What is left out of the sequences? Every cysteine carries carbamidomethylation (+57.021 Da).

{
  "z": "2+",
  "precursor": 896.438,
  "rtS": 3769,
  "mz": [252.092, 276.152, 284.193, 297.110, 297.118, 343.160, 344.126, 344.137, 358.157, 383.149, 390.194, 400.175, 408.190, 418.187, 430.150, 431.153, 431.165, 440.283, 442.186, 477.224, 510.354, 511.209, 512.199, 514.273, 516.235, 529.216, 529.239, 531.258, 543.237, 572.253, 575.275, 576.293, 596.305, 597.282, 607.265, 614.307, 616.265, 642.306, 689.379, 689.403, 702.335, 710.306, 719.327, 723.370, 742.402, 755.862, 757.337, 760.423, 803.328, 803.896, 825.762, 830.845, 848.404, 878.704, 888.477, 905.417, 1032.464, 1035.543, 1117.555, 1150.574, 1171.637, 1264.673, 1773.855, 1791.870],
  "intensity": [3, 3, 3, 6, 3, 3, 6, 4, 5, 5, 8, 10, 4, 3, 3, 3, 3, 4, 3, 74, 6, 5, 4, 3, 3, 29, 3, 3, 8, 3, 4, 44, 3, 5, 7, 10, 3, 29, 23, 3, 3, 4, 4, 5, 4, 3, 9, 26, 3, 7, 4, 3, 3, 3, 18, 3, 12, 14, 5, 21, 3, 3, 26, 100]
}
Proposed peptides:
1. GQVDEIDFQALVSNEK - 99%
Formula: C77H122N20O29 | Calculated mass: 1790.8687 Da | Matched intensity: 73% | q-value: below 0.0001 | Neutral mass: 1790.861 Da | Stretches of unproven order: G1-Q2, V3-D4, E15-K16
Interpreted peaks:
ion	m/z
y2 +EK	276.152
y3 +N	390.194
y4 +S	477.224
y5 +V	576.293
y6 +L	689.379
y7 +A	760.423
y8 +Q	888.477
y9 +F	1035.543
y10 +D	1150.574
y14^2	803.896
b4	400.175
b5 +E	529.216
b6 +I	642.306
b7 +D	757.337
b9 +FQ	1032.464
y7-H2O	742.402
b4-NH3	383.149
b5-H2O	511.209
b5-NH3	512.199
a6	614.307
parent	1791.870
internal ALV	284.193
internal QVD	343.160
internal DEI	358.157

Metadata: The digestion used trypsin.